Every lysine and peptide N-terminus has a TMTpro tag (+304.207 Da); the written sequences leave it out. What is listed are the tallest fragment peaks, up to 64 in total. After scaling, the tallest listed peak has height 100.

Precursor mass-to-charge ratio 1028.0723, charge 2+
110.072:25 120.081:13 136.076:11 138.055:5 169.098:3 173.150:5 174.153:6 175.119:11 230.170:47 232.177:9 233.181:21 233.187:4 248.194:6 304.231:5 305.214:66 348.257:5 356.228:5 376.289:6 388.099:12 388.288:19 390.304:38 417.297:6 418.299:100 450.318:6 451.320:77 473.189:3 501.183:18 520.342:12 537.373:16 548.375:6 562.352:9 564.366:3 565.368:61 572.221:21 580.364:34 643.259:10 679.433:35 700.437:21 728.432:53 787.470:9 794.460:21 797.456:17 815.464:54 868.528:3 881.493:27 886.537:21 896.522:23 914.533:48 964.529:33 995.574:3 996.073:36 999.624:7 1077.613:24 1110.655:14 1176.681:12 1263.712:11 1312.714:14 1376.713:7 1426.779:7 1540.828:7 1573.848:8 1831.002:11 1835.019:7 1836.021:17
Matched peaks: 451.32 = y1 +K; 580.36 = y2 +E; 679.43 = y3 +V; 794.46 = y4 +D; 881.49 = y5 +S; 418.30 = b1 +L; 565.37 = b2 +F; 728.43 = b3 +Y; 815.46 = b4 +S; 914.53 = b5 +V; 1376.71 = b9; 562.35 = y2-H2O; 964.53 = y6-CH4SO; 1077.61 = y7-CH4SO; 1176.68 = y8-CH4SO; 1263.71 = y9-CH4SO; 1426.78 = y10-CH4SO; 1573.85 = y11-CH4SO; 797.46 = b4-H2O; 896.52 = b5-H2O; 1110.66 = b7-CH4SO; 1312.71 = b9-CH4SO; 1540.83 = b11-CH4SO; 390.30 = a1; 537.37 = a2; 700.44 = a3; 787.47 = a4; 886.54 = a5; 996.07 = parent-CH4SO++; 120.08 = imm(F); 136.08 = imm(Y); 305.21 = tag ion
Top hit: LFYSVLM[+15.9949]SDVEK
Posterior probability: 0.99
Elemental formula: C82[13C]14H153N15[15N]4O27S
Monoisotopic mass: 2054.1255 Da
Error: +2.2 ppm
Share of listed intensity explained: 74%
Bonds covered: 10 of 11
Neutral mass: 2054.130 Da

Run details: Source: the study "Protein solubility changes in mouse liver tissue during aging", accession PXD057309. Origin (species): Mus musculus. Liver fractions run on short gels, in-gel trypsin digestion, TMT 18-plex labelling, pooled, basic pH reverse-phase offline fractionation, nano C18 acidic LC-MS/MS (90 min) in data-dependent HCD mode. Sample conditions: run type: fraction series; material: liver; fraction: 15. The digesting enzyme was trypsin. Acquired on Orbitrap Exploris 480 with HCD.